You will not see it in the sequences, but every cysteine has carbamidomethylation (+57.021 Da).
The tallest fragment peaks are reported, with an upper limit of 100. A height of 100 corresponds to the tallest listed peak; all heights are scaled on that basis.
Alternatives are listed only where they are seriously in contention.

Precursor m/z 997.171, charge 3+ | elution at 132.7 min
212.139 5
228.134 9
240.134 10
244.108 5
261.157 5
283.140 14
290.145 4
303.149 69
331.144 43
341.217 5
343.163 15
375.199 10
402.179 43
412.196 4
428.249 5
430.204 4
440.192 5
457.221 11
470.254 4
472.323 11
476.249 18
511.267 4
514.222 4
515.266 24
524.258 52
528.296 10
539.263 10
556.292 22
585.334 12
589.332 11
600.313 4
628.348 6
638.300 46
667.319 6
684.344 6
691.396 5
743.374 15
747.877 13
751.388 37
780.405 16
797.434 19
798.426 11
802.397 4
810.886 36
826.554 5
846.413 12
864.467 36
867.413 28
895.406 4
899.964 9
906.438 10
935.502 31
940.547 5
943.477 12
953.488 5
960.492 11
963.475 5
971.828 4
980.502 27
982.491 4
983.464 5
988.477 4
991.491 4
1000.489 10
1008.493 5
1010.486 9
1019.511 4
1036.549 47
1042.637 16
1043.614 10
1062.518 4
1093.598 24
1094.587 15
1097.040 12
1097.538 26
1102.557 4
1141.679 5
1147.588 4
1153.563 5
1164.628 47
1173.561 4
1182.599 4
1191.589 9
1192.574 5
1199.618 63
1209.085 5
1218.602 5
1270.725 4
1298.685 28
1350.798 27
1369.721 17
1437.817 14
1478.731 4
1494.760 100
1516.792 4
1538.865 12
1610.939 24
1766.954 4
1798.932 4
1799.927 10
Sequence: WGVNVQIYSGSPANFAVYTALLNPHDR (confidence 99%)
Mods: none | Formula: C137H201N37O39 | Calculated mass: 2988.4882 Da | Bond coverage: 19 of 26 | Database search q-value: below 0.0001 | From protein: Serine hydroxymethyltransferase (NEMVEDRAFT_v1g129467, A7SS63) | Position in protein: 101-127 | Precursor neutral mass: 2988.491 Da | Order not shown by the fragments: W1-G2, V3-N4, S9-G10, P12-N14, P24-H25, D26-R27
Annotation: y2 = 290.145; y4 = 524.258; y5 = 638.300; y6 = 751.388; y7 = 864.467; y8 = 935.502; y9 = 1036.549; y10 = 1199.618; y10++ = 600.313; y11 = 1298.685; y12 = 1369.721; y13 = 1516.792; y16 = 1798.932; y16++ = 899.964; y17++ = 943.477; y20++ = 1097.040; b2 = 244.108; b4 = 457.221; b5 = 556.292; b6 = 684.344; b7 = 797.434; b8 = 960.492; b11 = 1191.589; y10-NH3 = 1182.599; y18-NH3++ = 963.475; y22-NH3++ = 1209.085; b4-NH3 = 440.192; b5-NH3 = 539.263; b6-NH3 = 667.319; b7-NH3 = 780.405; b11-H2O = 1173.561; a5 = 528.296; parent-NH3+++ = 991.491; int(PAN) = 283.140; int(VQI) = 341.217; y20++ isotope = 1097.538

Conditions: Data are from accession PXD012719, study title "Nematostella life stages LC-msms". Species of origin: Nematostella vectensis. Protease used: trypsin. The instrument in this experiment was Q Exactive; ions were fragmented by HCD.